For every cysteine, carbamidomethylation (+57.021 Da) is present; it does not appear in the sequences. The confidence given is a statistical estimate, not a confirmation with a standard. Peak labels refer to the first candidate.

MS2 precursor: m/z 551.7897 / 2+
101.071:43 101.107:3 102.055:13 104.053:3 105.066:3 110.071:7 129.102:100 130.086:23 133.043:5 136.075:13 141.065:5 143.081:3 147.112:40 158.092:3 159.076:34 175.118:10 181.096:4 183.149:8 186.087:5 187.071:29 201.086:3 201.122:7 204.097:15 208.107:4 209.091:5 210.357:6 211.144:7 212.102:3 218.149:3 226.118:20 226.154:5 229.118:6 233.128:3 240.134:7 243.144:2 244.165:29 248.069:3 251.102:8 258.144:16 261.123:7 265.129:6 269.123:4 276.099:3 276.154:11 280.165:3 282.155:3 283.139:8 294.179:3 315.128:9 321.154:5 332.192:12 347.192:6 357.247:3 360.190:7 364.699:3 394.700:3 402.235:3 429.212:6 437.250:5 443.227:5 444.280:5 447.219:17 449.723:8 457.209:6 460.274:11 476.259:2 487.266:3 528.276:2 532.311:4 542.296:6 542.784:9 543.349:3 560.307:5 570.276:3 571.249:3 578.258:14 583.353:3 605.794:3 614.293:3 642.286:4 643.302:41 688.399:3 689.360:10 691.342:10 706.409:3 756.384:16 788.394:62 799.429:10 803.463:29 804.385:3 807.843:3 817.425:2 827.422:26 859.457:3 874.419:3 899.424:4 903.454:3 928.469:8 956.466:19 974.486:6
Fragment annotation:
mz,ion
147.112,y1
276.154,y2
347.192,y3
460.274,y4
817.425,y7
487.266,y8++
528.276,b4
643.302,b5
756.384,b6
827.422,b7
956.466,b8
129.102,y1-H2O
130.086,y1-NH3
258.144,y2-H2O
269.123,b2-NH3
102.055,a1
799.429,a7
928.469,a8
542.784,parent-H2O++
101.107,immonium K
Proposed peptide: ERLEDLAEK
Conf.: 99%
Lower-ranked matches: none close
Mods: none; Chemical formula: C46H79N13O18; Calculated mass: 1101.5666 Da; Error: -1.6 ppm; Cleavages seen: 7 of 8; Measured neutral mass: 1101.565 Da; Order not fixed by the main ion series: L3-E4
Probable second peptide in the scan: DAQPLMDNAK (2+), giving b2 187.071, y2 218.149, b3 315.128, y3 332.192, y4 447.219, y5 578.258, y6 691.342, y7 788.394

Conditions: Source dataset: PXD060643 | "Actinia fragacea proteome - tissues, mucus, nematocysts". Biological source: Actinia fragacea. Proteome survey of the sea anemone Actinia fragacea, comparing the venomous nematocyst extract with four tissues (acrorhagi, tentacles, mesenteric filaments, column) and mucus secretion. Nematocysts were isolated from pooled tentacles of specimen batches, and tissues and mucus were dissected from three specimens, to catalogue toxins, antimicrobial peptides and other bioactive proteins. The sample: material: nematocysts; extract: SDT buffer protein extract, trypsin digest. Digestion protease: trypsin. Mass spectrometer used: Q Exactive HF.